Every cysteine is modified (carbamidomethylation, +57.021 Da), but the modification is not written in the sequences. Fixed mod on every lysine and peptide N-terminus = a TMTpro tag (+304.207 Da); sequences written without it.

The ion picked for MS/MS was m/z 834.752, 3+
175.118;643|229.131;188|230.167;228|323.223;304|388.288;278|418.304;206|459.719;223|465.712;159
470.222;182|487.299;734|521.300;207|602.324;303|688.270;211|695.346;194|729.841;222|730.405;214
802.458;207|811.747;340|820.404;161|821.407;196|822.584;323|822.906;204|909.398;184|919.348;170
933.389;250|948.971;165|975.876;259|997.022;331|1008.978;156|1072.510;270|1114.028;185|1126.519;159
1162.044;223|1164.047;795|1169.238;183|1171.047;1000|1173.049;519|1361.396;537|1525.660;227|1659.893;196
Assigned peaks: 175.12 is y1 +R | 487.30 is y4 +QLA | 602.32 is y5 +D | 821.41 is b4 | 229.13 is y2-17
Call: WNTDNTLGTEITVEDQLAR and a sodium ion in place of a proton (+21.982 Da), position not fixed by the fragments (confidence 40%)
Observed mass: 2501.234 Da

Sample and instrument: Taxonomy: Homo sapiens. Experimental condition: run type: fraction series; material: spinal cord tissue; extract: high-pH reversed-phase peptide fraction; fraction: 58. The enzyme used for digestion was trypsin. Mass spectrometer: Orbitrap Astral. Fragmentation method: HCD.